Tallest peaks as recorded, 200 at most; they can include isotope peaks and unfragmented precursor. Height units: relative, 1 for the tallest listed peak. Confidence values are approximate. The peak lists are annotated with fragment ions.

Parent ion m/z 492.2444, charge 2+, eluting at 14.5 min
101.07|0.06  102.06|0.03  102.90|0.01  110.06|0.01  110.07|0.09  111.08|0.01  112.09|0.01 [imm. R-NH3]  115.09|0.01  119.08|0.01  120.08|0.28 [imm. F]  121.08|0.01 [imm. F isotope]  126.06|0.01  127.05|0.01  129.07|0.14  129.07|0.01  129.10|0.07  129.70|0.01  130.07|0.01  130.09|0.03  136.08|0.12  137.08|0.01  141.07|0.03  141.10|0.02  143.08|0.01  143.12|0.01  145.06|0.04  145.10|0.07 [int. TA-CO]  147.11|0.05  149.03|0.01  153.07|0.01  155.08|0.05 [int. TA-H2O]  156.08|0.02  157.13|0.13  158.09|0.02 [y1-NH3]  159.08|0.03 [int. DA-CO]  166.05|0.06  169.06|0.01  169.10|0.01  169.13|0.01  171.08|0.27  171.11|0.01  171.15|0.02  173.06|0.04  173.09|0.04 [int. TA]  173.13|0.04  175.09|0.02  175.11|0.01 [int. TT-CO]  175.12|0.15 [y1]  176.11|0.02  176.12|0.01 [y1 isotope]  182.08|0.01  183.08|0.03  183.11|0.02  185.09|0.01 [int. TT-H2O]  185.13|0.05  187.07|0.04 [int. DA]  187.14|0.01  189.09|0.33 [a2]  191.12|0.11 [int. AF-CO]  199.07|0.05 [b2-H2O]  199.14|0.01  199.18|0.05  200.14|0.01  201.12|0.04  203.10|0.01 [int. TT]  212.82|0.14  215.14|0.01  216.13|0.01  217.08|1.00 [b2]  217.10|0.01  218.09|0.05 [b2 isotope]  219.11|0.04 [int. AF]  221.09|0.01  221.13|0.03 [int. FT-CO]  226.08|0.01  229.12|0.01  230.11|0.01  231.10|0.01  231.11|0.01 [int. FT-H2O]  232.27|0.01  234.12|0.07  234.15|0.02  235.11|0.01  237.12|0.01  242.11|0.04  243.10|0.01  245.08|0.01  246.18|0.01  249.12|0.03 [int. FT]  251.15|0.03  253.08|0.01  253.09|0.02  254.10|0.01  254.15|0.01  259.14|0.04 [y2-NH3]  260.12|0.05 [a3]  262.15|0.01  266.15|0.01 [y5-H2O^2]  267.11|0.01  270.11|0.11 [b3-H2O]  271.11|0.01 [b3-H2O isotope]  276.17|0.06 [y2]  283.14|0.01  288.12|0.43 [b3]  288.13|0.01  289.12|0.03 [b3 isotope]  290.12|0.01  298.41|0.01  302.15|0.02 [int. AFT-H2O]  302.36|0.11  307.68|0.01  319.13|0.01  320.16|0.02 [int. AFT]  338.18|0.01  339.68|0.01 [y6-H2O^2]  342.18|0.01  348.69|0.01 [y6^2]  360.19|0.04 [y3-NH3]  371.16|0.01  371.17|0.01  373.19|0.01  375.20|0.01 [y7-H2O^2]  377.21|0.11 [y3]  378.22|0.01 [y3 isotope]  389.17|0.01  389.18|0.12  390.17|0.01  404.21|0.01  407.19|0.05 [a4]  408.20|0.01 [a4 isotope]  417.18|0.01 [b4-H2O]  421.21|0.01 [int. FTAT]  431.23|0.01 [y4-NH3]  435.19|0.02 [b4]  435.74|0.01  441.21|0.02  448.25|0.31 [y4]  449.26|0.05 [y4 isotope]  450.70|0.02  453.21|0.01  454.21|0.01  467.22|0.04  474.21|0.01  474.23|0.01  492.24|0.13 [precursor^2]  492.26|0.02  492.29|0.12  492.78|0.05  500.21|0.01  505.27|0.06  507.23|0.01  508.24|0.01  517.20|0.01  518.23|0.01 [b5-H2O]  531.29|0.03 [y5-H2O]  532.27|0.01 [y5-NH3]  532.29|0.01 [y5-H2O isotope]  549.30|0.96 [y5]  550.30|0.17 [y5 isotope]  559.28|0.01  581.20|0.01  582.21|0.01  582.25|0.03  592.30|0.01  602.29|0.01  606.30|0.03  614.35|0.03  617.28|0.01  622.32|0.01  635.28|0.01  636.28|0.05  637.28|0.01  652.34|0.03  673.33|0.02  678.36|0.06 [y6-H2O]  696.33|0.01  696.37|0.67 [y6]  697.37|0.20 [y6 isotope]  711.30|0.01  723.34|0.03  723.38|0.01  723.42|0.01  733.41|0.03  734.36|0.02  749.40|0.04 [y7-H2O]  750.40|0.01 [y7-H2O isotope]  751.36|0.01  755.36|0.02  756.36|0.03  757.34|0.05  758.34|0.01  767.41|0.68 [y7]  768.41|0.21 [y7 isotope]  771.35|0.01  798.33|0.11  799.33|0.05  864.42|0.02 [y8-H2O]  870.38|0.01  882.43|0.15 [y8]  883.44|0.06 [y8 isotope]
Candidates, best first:
- TDAFTATTR: 0.99
Molecular formula: C41H66N12O16 | Calculated mass: 982.4720 Da | Precursor mass error: +2.3 ppm | Bond coverage: 8 of 8 | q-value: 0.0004 | Observed mass: 982.474 Da | Stretches of unproven order: none

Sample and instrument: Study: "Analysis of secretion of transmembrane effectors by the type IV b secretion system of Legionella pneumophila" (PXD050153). Organism(s): Legionella pneumophila. Enzymatic digestion was performed using trypsin. The spectra come from Q Exactive, and fragmentation was by HCD.